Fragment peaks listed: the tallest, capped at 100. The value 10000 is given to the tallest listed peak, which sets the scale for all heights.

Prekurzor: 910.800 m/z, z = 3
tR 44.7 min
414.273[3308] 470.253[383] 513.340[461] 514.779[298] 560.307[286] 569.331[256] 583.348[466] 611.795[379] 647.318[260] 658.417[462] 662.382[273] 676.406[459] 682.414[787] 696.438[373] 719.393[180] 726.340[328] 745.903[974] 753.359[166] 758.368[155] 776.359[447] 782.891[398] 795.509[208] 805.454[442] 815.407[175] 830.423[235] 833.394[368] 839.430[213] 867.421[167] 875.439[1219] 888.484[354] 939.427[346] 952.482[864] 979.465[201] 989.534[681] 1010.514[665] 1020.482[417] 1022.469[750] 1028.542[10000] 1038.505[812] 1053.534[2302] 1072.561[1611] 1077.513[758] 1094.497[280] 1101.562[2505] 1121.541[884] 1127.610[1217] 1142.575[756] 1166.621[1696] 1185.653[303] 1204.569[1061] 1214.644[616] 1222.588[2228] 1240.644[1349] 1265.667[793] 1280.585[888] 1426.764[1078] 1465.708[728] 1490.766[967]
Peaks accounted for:
m/z 414.27: y4
m/z 513.34: y5
m/z 676.41: y6
m/z 805.45: y7
m/z 952.48: y8
m/z 1053.53: y9
m/z 1166.62: y10
m/z 1265.67: y11
m/z 745.90: y13^2
m/z 560.31: b5
m/z 875.44: b7
m/z 1038.51: b8
m/z 1465.71: b12
m/z 888.48: y8-64
m/z 989.53: y9-64
m/z 1077.51: y18-17^2
m/z 1020.48: b8-18
m/z 1121.54: b9-18
m/z 1222.59: b10-18
m/z 647.32: int. PSIYW
m/z 776.36: int. PSIYWE
Shortlist:
1. VPSIYWEYTTPQVLTM[+15.9949]EYVPGIK - confident, 99%
PTMs: oxidation on M16
Elemental formula: C129H192N26O37S
Theoretical neutral mass: 2729.3662 Da
Measured neutral mass: 2729.378 Da
Order not fixed by the main ion series: V1-Y5, W6-E7, P11-Q12, P20-K23

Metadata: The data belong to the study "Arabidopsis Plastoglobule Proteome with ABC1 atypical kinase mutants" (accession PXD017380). Organism: Arabidopsis thaliana. Enzyme: trypsin. The data come from Q Exactive.